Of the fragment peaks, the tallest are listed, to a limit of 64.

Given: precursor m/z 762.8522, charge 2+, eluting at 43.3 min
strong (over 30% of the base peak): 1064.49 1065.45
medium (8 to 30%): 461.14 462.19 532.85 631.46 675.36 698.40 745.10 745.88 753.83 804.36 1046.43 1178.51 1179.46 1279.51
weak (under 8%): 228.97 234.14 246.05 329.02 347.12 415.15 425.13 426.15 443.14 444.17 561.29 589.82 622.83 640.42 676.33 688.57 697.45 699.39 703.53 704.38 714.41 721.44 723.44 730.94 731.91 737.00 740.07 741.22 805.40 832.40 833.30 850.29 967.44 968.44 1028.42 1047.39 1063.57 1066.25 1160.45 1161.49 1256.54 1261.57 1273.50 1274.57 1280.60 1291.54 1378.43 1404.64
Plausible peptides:
#1 MNTNPYENVDLSK - 99%
Chemical formula: C64H101N17O24S
Precursor error: -1.8 ppm
Bonds covered: 11 of 12
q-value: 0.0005
Protein: Small integral membrane protein 24 (SMIM24, A0A8D2CE97)
Organism: Sus scrofa
Residues the ladder does not order: D10-L11
Annotation: 1064.49 y9, 1065.45 y9 isotope, 532.85 y9²⁺, 631.46 y11-H2O²⁺, 1178.51 y10, 753.83 p-H2O²⁺, 675.36 y6, 1279.51 y11, 462.19 y4, 804.36 y7, 461.14 b4, 1179.46 y10 isotope, 1046.43 b9-NH3, 443.14 b4-H2O, 967.44 y8, 1280.60 y11 isotope, 640.42 y11²⁺, 697.45 y12²⁺, 246.05 b2, 676.33 y6 isotope, 589.82 y10²⁺, 561.29 y5, 329.02 b3-H2O, 968.44 y8 isotope, 1274.57 b11-NH3, 805.40 y7 isotope, 833.30 b7-NH3, 704.38 b6-NH3, 1291.54 b11, 850.29 b7, 1261.57 y11-H2O, 1378.43 b12, 832.40 b7-H2O, 234.14 y2, 1273.50 b11-H2O, 228.97 b2-NH3

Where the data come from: The peptides come from proteins digested with trypsin. MS2 spectra: CID, acquired on LTQ Orbitrap Velos. Expect fragment mass errors of up to 0.5 m/z.